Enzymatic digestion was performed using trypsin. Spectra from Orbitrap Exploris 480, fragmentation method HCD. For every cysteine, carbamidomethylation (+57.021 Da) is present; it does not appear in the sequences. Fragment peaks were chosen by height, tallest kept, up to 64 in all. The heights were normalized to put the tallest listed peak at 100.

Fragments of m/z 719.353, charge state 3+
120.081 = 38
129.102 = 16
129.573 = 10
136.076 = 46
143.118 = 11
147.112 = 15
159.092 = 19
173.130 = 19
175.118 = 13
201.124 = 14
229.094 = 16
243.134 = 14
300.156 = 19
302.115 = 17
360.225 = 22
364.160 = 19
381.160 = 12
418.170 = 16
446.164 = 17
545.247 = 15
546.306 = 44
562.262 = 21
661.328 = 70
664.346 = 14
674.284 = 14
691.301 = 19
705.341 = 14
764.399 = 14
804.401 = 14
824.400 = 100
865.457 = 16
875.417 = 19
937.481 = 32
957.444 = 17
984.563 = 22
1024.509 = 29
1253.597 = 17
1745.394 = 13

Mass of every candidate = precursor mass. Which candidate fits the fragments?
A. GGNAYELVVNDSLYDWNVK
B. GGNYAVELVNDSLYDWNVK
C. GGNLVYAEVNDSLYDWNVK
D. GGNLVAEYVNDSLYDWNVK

Answer: B
Match counts for b and y ions: 10 for A, 12 for B, 10 for C and 10 for D.

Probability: 0.90
What each peak is: y1 +K at 147.112; y3 +NV at 360.225; y4 +W at 546.306; y5 +D at 661.328; y6 +Y at 824.400; y7 +L at 937.481; y8 +S at 1024.509; y10 +ND at 1253.597; b3 +GGN at 229.094; b6 +YAV at 562.262; b7 +E at 691.301; b8 +L at 804.401; y1-H2O at 129.102; b5-NH3 at 446.164; b7-NH3 at 674.284; SL-CO internal at 173.130; SL internal at 201.124; EL internal at 243.134; AVE internal at 300.156; DW internal at 302.115; immonium Y at 136.076; immonium W at 159.092